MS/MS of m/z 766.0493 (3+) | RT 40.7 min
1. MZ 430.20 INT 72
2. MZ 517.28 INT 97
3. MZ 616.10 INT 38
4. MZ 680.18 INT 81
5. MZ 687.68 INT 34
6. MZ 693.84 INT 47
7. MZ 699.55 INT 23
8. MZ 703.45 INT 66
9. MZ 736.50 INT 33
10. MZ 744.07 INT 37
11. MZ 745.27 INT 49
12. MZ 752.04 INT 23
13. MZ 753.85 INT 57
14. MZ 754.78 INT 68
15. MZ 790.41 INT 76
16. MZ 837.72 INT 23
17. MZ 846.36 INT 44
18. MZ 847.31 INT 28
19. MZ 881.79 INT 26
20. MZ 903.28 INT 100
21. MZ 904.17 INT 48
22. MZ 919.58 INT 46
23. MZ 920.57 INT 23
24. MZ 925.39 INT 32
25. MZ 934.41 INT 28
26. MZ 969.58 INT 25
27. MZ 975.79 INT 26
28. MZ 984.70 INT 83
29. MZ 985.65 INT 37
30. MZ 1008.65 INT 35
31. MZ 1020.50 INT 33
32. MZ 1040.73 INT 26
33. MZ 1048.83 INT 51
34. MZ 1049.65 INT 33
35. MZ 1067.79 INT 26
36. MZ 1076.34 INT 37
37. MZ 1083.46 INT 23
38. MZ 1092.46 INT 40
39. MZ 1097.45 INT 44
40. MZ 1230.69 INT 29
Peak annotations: 430.20 y4+, 517.28 y5+ +S, 703.45 y6+ +W, 790.41 y7+ +S, 919.58 y8+ +E, 1020.50 y9+ +T, 1230.69 y11+ +PL, 616.10 y11++, 680.18 y12++ +K, 744.07 y13++ +Q, 846.36 y15++ +FG, 903.28 y16++ +N, 984.70 y17++ +Y, 1048.83 y18++ +Q, 699.55 y18+++, 1092.46 y19++ +S, 753.85 b13++, 934.41 b16++ +SWS, 975.79 y17-H2O++, 881.79 b15-H2O++, 1083.46 y19-H2O++ or y19-NH3++, 920.57 y8+ M+1
Candidate: ISQYNFGQKPLTESWSPTGR
Est. probability: 99%
Competing matches: none
PTMs: none
Share of listed intensity explained: 63%
Bonds covered: 14 of 19
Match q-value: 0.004
From protein: Mitochondrial processing peptidase alpha subunit, putative (Tb11.02.1480, Q386B6)
Observed mass: 2295.126 Da
Cleavage: one end was not made by the enzyme
Stretches of unproven order: F6-G7, P10-L11, P17-R20

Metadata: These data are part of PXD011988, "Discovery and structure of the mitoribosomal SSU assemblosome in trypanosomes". The sample originates from Trypanosoma brucei brucei TREU927. Sample details: strain: TREU927; material: affinity-purified mitoribosomal small subunit assembly intermediate. The digest was prepared with trypsin. The measurements were made on LTQ Orbitrap Elite. MS2 resolution: low (0.5 m/z tolerance).